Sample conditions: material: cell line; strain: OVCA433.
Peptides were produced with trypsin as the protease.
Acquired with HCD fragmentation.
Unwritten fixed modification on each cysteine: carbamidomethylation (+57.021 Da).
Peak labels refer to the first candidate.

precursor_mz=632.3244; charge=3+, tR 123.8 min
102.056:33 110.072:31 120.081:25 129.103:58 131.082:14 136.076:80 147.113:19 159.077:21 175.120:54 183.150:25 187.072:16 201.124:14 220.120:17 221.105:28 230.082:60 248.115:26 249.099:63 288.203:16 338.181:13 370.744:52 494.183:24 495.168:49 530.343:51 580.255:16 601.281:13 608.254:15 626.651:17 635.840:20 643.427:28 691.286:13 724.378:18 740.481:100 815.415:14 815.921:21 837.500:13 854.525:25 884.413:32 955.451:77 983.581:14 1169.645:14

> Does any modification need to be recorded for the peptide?
Negative.

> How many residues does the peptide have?
16 residues in total.

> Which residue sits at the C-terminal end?
R, arginine.

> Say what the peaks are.
175.120,y1 +R
288.203,y2 +L
530.343,y4 +NK
643.427,y5 +L
740.481,y6 +P
370.744,y6²⁺
854.525,y7 +N
635.840,y11²⁺
815.415,y14²⁺ +MDI
837.500,y7-NH3
248.115,b2-H2O
249.099,b2-NH3
494.183,b4-H2O
495.168,b4-NH3
608.254,b5-NH3
626.651,p-NH3³⁺
131.082,int TG-CO
159.077,int TG
187.072,int GE
102.056,Imm-E
110.072,Imm-H
815.921,y14²⁺+i

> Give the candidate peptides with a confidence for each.
QHMDITGEENPLNKLR
ID confidence: 99%

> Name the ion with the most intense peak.
m/z 740.481 = y6; the last 6 residues (PLNKLR), charge 1+.

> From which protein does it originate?
Aminopeptidase B (RNPEP, Q9H4A4), residues 381 to 396.

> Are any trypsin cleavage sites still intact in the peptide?
1: after K14.